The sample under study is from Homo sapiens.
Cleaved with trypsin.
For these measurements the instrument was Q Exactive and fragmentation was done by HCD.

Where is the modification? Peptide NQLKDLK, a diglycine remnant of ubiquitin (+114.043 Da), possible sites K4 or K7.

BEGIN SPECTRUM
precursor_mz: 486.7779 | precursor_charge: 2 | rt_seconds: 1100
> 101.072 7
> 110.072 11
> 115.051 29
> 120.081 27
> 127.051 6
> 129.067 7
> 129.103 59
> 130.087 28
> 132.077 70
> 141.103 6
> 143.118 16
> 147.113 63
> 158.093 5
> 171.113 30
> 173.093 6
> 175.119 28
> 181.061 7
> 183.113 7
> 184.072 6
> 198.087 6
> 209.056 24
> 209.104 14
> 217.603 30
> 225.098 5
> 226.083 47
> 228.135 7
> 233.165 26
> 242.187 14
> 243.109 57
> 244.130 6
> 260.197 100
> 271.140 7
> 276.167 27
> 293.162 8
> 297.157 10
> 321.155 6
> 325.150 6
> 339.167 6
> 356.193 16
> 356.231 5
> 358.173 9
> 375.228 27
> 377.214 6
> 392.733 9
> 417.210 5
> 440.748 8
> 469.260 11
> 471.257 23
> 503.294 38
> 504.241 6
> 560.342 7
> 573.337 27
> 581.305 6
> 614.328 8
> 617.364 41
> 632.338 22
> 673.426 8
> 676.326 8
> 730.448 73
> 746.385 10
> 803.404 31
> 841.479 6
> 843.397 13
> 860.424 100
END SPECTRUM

Site: K4. Peptide: NQLK(+114.04)DLK. The observation of y_1 at 147.113, y_2 at 260.197 and y_3 at 375.228 is consistent with K4 and inconsistent with K7.

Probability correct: 0.99
Peak labels:
mz,ion
101.072,imm(Q)
129.103,y_1-H2O
130.087,y_1-NH3
147.113,y_1
225.098,b_2-H2O
226.083,b_2-NH3
242.187,y_2-H2O
243.109,b_2
260.197,y_2
339.167,b_3-NH3
356.193,b_3
375.228,y_3
471.257,LK(+114.04)D internal
581.305,b_4-NH3
617.364,y_4
730.448,y_5
841.479,y_6-NH3